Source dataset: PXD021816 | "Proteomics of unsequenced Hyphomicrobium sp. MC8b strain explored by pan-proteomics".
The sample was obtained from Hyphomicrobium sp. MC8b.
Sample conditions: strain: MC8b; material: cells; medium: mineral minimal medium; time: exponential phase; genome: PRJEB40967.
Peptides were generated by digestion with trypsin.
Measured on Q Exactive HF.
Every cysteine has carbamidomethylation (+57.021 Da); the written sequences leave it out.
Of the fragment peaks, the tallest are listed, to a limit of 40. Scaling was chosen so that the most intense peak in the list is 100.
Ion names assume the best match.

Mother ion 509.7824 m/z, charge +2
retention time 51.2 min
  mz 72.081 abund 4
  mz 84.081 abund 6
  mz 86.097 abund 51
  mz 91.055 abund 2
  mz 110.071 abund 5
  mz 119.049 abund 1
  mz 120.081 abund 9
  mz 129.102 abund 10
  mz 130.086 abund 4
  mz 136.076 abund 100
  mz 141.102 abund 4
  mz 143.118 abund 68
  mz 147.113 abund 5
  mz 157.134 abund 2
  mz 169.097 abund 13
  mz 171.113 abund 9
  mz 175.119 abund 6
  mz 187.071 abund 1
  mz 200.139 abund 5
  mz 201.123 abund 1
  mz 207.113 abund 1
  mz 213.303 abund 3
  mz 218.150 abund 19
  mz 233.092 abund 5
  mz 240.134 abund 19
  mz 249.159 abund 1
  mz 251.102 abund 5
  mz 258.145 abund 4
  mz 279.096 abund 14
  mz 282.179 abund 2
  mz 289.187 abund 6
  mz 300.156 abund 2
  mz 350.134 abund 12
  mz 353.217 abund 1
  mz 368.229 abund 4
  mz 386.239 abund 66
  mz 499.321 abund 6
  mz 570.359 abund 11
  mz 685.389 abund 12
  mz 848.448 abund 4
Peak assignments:
y_1	147.113
y_2	218.150
y_3	289.187
y_4	386.239
y_5	499.321
y_6	570.359
y_7	685.389
y_8	848.448
b_2	171.113
y_1-H2O	129.102
y_1-NH3	130.086
y_2-H2O	200.139
y_2-NH3	201.123
y_4-H2O	368.229
a_2	143.118
PA-CO internal	141.102
PA internal	169.097
DA internal	187.071
PAA internal	240.134
YD-CO internal	251.102
YD internal	279.096
ALP internal	282.179
DAL internal	300.156
YDA internal	350.134
ALPA internal	353.217
Imm-K-NH3	84.081
Imm-L/I	86.097
Imm-Y	136.076
Interpretation: GLYDALPAAK - 0.99
Modified residues: none; Molecular formula: C47H75N11O14; Calculated mass: 1017.5495 Da; Matched intensity: 91%; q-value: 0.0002; Precursor neutral mass: 1017.550 Da; Order not fixed by the main ion series: G1-L2